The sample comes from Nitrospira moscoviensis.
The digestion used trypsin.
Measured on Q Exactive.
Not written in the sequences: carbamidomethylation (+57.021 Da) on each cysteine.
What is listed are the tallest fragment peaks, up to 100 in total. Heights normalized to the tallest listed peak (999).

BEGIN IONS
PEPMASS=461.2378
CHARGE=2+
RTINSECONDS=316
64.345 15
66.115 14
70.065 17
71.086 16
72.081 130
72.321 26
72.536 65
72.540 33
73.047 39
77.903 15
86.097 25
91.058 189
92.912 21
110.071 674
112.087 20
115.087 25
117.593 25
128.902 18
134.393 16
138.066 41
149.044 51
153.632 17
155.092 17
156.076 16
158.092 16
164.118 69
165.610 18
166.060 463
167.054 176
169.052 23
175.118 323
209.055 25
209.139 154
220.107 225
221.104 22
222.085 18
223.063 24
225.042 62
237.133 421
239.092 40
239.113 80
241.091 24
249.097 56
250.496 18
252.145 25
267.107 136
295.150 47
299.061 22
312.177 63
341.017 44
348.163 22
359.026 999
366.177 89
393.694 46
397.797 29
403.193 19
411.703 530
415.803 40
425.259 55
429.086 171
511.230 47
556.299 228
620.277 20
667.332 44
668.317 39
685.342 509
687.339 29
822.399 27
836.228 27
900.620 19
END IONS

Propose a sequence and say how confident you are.
VHEMLHR (99%)

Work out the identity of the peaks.
imm V	72.081
imm L/I	86.097
imm H	110.071
imm R-NH3	112.087
y1-NH3	158.092
y1	175.118
a2	209.139
b2	237.133
HE-CO internal	239.113
HE-H2O internal	249.097
HE internal	267.107
y2-NH3	295.150
y2	312.177
b3-H2O	348.163
b3	366.177
y6-NH3 2+	403.193
y6 2+	411.703
y3	425.259
HEML internal	511.230
y4	556.299
y5-H2O	667.332
y5-NH3	668.317
y5	685.342
y6	822.399